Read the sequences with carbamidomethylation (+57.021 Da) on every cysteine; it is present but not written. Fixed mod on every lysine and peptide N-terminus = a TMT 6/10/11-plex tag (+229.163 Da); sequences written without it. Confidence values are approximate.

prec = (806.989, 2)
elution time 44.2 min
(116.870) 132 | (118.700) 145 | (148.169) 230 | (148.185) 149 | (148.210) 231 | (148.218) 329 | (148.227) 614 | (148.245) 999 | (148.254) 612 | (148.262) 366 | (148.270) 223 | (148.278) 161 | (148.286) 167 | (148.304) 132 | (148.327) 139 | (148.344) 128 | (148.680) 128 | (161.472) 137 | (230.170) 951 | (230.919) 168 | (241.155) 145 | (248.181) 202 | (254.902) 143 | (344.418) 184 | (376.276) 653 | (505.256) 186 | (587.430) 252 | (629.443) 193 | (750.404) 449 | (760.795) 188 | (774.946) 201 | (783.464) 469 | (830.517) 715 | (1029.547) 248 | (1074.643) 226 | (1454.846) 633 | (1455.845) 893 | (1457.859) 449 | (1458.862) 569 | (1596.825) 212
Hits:
1) KGADIMYK	95%
PTMs: only the fixed ones
Monoisotopic mass: 1611.9627 Da
Intensity explained: 24%
Matched peaks:
(116.870) 132 = n/a | (118.700) 145 = n/a | (148.169) 230 = n/a | (148.185) 149 = n/a | (148.210) 231 = n/a | (148.218) 329 = n/a | (148.227) 614 = n/a | (148.245) 999 = n/a | (148.254) 612 = n/a | (148.262) 366 = n/a | (148.270) 223 = n/a | (148.278) 161 = n/a | (148.286) 167 = n/a | (148.304) 132 = n/a | (148.327) 139 = n/a | (148.344) 128 = n/a | (148.680) 128 = n/a | (161.472) 137 = n/a | (230.170) 951 = cleaved tag | (230.919) 168 = n/a | (241.155) 145 = n/a | (248.181) 202 = n/a | (254.902) 143 = n/a | (344.418) 184 = n/a | (376.276) 653 = y(1)+ | (505.256) 186 = n/a | (587.430) 252 = b(1)+ | (629.443) 193 = n/a | (750.404) 449 = n/a | (760.795) 188 = n/a | (774.946) 201 = n/a | (783.464) 469 = y(4)+ | (830.517) 715 = b(4)+ | (1029.547) 248 = n/a | (1074.643) 226 = b(6)+ | (1454.846) 633 = n/a | (1455.845) 893 = n/a | (1457.859) 449 = n/a | (1458.862) 569 = n/a | (1596.825) 212 = n/a

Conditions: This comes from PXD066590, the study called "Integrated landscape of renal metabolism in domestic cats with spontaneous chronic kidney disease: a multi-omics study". The sample was taken from Felis catus. Recorded for this sample: material: kidney cortex. Protease: trypsin. Run on Orbitrap Fusion Lumos.